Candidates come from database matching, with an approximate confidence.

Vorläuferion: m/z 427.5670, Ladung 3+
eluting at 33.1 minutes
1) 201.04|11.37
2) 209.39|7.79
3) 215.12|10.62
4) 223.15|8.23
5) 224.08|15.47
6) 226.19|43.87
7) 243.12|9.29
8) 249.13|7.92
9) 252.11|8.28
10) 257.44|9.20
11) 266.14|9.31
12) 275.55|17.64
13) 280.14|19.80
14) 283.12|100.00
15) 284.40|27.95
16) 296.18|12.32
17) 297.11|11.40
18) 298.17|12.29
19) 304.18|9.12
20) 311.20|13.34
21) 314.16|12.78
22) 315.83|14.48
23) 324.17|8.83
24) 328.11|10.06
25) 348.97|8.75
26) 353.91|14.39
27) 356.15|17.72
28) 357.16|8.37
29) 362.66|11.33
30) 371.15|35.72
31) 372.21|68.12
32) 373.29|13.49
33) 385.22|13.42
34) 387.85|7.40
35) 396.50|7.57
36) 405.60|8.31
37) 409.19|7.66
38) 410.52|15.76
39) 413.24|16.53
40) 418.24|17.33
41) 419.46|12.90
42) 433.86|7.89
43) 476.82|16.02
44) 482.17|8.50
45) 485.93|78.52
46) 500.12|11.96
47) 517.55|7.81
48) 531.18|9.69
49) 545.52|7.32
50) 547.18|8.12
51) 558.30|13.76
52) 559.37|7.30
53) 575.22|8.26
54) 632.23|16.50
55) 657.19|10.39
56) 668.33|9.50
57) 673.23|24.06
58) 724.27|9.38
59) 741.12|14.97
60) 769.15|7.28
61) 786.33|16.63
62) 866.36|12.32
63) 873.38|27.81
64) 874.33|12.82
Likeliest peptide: YFPSIDSVPKK [99%]
Modified residues: none | Formula: C61H93N13O17 | Monoisotopic mass: 1279.6812 Da | Precursor mass error: -1.6 ppm | Matched intensity: 37% | Bond coverage: 7 of 10 | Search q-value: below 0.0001 | From protein: Glucosamine-6-phosphate deaminase 1 (nagB, O35000) | Location: 168-178 | Protein's organism: Bacillus subtilis
Assignments:
283.12 → a2
311.20 → b2
372.21 → y3
373.29 → y3 13C
396.50 → b7-18^2
405.60 → b7^2
485.93 → y9^2
558.30 → y5
673.23 → y6
786.33 → y7
873.38 → y8
874.33 → y8 13C

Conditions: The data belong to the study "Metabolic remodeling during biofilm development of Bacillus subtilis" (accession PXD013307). The sample was obtained from Bacillus subtilis subsp. subtilis NCIB 3610 = ATCC 6051 = DSM 10. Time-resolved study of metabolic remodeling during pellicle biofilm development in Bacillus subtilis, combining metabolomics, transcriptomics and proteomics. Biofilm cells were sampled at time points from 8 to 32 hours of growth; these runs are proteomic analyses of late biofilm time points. Conditions of this sample: strain: NCIB 3610; material: pellicle biofilm cells; time: 28 h. Proteins were proteolysed with trypsin. The peptide ions were fragmented by HCD. The fragment scans are low resolution (about ±0.5 m/z).